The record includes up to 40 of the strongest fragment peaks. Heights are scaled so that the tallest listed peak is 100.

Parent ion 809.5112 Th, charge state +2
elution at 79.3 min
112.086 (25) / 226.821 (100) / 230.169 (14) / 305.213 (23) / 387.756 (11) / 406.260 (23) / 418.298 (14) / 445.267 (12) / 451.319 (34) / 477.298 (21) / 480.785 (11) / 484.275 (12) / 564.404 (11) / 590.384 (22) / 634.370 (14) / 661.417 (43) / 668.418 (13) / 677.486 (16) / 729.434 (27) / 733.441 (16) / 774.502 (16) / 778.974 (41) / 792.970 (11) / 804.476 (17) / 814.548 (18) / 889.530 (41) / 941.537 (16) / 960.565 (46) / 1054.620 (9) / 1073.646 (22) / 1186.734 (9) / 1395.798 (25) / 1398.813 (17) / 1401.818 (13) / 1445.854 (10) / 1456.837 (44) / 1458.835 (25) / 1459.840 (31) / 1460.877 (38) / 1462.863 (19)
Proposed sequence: (tmtpro)-LSEVAHLLK(tmtpro)
ID confidence: 0.99
Modified residues: a TMTpro tag on the N-terminus and a TMTpro tag on K9
Formula: C62[13C]14H130N14[15N]4O19
Calculated mass: 1617.0111 Da
Precursor error: -2.0 ppm
Explained intensity: 20%
Cleavages seen: 7 of 8
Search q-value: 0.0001
Order taken from the database: S2-E3
Marked peaks: 451.319 -> y1; 564.404 -> y2; 677.486 -> y3; 814.548 -> y4; 418.298 -> b1; 634.370 -> b3; 733.441 -> b4; 804.476 -> b5; 941.537 -> b6; 1054.620 -> b7; 305.213 -> tag ion

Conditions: Proteins were digested with trypsin. The data come from Orbitrap Fusion Lumos.